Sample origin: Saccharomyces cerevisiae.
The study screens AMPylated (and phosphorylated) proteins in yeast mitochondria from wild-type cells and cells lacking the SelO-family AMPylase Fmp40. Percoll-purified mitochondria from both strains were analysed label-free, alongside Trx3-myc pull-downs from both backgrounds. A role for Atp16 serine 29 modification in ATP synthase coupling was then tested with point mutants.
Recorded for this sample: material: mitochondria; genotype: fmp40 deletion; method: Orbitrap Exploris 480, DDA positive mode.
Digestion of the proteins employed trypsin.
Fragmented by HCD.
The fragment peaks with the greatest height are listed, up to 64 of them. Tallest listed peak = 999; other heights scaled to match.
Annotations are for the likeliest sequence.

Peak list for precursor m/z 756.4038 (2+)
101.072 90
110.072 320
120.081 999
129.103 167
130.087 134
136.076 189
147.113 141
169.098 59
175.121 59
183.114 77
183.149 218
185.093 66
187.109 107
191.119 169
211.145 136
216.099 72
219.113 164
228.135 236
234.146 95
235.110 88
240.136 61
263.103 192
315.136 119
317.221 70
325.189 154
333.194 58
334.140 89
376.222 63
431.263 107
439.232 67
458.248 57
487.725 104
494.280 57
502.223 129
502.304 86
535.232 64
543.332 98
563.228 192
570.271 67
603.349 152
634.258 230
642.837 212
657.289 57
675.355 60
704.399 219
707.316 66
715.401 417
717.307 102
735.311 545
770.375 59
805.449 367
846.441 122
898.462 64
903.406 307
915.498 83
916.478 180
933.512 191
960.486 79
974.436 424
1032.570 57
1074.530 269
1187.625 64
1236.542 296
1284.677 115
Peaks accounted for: 147.113 is y1, 234.146 is y2, 376.222 is y4, 715.401 is y7, 846.441 is y8, 960.486 is y9, 1074.530 is y10, 1187.625 is y11, 1284.677 is y12, 642.837 is y12++, 228.135 is b2, 325.189 is b3, 129.103 is y1-H2O, 130.087 is y1-NH3, 439.232 is int(NPLN), 570.271 is int(PLNNM)
Proposed sequence: INPLNNMPELAASK [confident]
Formula: C65H110N18O21S
Error: +7.7 ppm
Backbone bonds with an ion: 9 of 13
Protein: Holocytochrome-c synthase (CYC3, P06182)
Location: 52-65
Species: Saccharomyces cerevisiae
Precursor neutral mass: 1510.793 Da
Residues the ladder does not order: I1-N2, P8-L10